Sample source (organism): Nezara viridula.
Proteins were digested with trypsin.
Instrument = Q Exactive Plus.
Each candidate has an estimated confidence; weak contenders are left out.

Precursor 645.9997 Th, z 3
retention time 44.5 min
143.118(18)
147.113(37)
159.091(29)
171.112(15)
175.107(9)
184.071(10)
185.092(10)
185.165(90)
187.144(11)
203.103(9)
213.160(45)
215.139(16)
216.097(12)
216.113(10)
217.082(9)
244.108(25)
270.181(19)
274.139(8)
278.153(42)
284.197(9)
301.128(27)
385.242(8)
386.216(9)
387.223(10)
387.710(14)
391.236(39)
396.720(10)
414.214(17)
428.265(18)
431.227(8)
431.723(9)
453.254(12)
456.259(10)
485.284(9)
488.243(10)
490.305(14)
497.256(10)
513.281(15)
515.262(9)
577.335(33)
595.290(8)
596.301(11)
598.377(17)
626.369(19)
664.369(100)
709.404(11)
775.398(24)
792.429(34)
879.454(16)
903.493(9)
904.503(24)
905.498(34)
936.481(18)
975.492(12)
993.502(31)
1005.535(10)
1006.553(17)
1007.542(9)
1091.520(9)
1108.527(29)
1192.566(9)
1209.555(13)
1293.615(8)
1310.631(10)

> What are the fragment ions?
y1 at 147.11, y2 at 278.15, y3 at 391.24, y4 at 490.31, y5 at 577.34, y6 at 664.37, y7 at 792.43, y7++ at 396.72, y8 at 879.45, y9 at 936.48, y10 at 993.50, y10++ at 497.26, y11 at 1108.53, y13 at 1310.63, b2 at 213.16, b3 at 270.18, b4 at 456.26, b5 at 513.28, b6 at 626.37, y7-NH3 at 775.40, y7-H2O++ at 387.71, y8-H2O++ at 431.23, y8-NH3++ at 431.72, y10-H2O at 975.49, b7-H2O at 709.40, a2 at 185.17, a4 at 428.27, a5 at 485.28, internal LG-CO at 143.12, internal LG at 171.11, internal TT-CO at 175.11, internal TT-H2O at 185.09, internal LT-CO at 187.14, internal TT at 203.10, internal LT at 215.14, internal SQ at 216.10, internal GW-CO at 216.11, internal TD at 217.08, internal GW at 244.11, internal SSV at 274.14, internal GWG at 301.13, internal SSVL at 387.22, internal LGWG at 414.21, W immonium at 159.09

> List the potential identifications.
VLGWGLTTDGGSQSSVLMK
Certainty: very strong, 99%